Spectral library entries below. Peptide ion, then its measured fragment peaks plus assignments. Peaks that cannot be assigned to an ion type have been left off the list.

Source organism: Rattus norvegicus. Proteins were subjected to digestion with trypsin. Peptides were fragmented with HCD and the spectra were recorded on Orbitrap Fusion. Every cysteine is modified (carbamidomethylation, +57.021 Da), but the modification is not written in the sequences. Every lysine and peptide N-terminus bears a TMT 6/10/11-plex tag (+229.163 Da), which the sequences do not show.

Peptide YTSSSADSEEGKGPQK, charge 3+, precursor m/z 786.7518
m/z:230.170 y:100 id:tag ion
m/z:658.410 y:26 id:y4
m/z:393.234 y:21 id:b1
m/z:941.442 y:20 id:b7
m/z:376.276 y:16 id:y1
m/z:365.239 y:16 id:a1
m/z:601.387 y:12 id:y3
m/z:709.407 y:12 id:y9++
m/z:494.282 y:10 id:b2
m/z:536.849 y:9 id:y6++
m/z:581.314 y:8 id:b3
m/z:755.378 y:7 id:b5
m/z:466.287 y:6 id:a2
m/z:136.076 y:6 id:immonium Y
m/z:668.346 y:5 id:b4
m/z:983.509 y:4 id:y15++
m/z:1157.516 y:4 id:b9
m/z:1072.688 y:4 id:y6
m/z:826.414 y:4 id:b6
m/z:640.351 y:4 id:a4
m/z:415.287 y:4 id:int. GK
m/z:1028.473 y:3 id:b8
m/z:737.369 y:3 id:b5-H2O
m/z:1286.562 y:3 id:b10
m/z:727.384 y:3 id:a5
m/z:553.319 y:3 id:a3
m/z:781.083 y:3 id:p-NH3+++
m/z:487.308 y:3 id:y2-NH3
m/z:851.426 y:3 id:b12++ M+1
m/z:1129.521 y:3 id:a9
m/z:508.337 y:2 id:y5++
m/z:879.934 y:2 id:b13++ M+1
m/z:650.334 y:2 id:b4-H2O
m/z:766.921 y:2 id:y10++
m/z:850.925 y:2 id:b12++
m/z:1010.463 y:2 id:b8-H2O
m/z:846.455 y:2 id:y12++ M+1
m/z:504.335 y:2 id:y2
m/z:189.087 y:2 id:int. TS
m/z:889.470 y:2 id:y13++
m/z:798.422 y:2 id:a6
m/z:780.749 y:2 id:p-H2O+++
m/z:932.986 y:1 id:y14++
m/z:1417.802 y:1 id:y9
m/z:845.952 y:1 id:y12++
m/z:226.119 y:1 id:int. PQ
m/z:1343.591 y:1 id:b11
m/z:563.303 y:1 id:b3-H2O
m/z:879.436 y:1 id:b13++
m/z:1139.506 y:1 id:b9-H2O
m/z:1201.736 y:1 id:y7
m/z:1000.480 y:1 id:a8
How sure: high, 99%

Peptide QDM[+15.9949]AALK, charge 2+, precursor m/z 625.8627
m/z:593.864 y:100 id:p-CH4SO++
m/z:230.170 y:23 id:tag ion
m/z:473.256 y:19 id:b2
m/z:376.276 y:15 id:y1
m/z:445.261 y:14 id:a2
m/z:714.471 y:12 id:y5-CH4SO
m/z:698.367 y:10 id:b5-CH4SO
m/z:631.434 y:8 id:y4
m/z:560.397 y:8 id:y3
m/z:330.234 y:8 id:a1
m/z:358.229 y:7 id:b1
m/z:489.360 y:7 id:y2
m/z:829.498 y:7 id:y6-CH4SO
m/z:811.451 y:6 id:b6-CH4SO
m/z:556.293 y:5 id:b3-CH4SO
m/z:762.365 y:2 id:b5
m/z:620.292 y:1 id:b3
How sure: high, 99%

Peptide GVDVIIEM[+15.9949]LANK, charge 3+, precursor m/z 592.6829
m/z:713.439 y:100 id:b5
m/z:600.356 y:78 id:b4
m/z:501.287 y:53 id:b3
m/z:561.356 y:51 id:y3
m/z:490.319 y:39 id:y2
m/z:230.170 y:30 id:tag ion
m/z:376.276 y:30 id:y1
m/z:826.523 y:23 id:b6
m/z:955.565 y:19 id:b7
m/z:674.440 y:19 id:y4
m/z:685.444 y:10 id:a5
m/z:757.477 y:9 id:y5-CH4SO
m/z:277.085 y:8 id:int. EM[+15.9949]
m/z:259.074 y:7 id:int. EM[+15.9949]-H2O
m/z:390.169 y:6 id:int. IEM[+15.9949]
m/z:886.519 y:6 id:y6-CH4SO
m/z:473.292 y:6 id:a3
m/z:372.159 y:6 id:int. IEM[+15.9949]-H2O
m/z:243.134 y:6 id:int. IE
m/z:233.132 y:5 id:int. M[+15.9949]L-CO
m/z:544.329 y:5 id:y3-NH3
m/z:386.260 y:4 id:b2
m/z:572.361 y:4 id:a4
m/z:1102.600 y:3 id:b8
m/z:798.528 y:3 id:a6
m/z:821.474 y:2 id:y5
m/z:927.571 y:2 id:a7
m/z:261.126 y:2 id:int. M[+15.9949]L
m/z:215.139 y:2 id:int. IE-CO
m/z:571.348 y:2 id:p-CH4SO+++
m/z:358.265 y:2 id:a2
m/z:999.603 y:2 id:y7-CH4SO
m/z:657.415 y:2 id:y4-NH3
m/z:1038.602 y:2 id:b8-CH4SO
m/z:950.518 y:2 id:y6
m/z:332.164 y:1 id:int. M[+15.9949]LA
How sure: high, 99%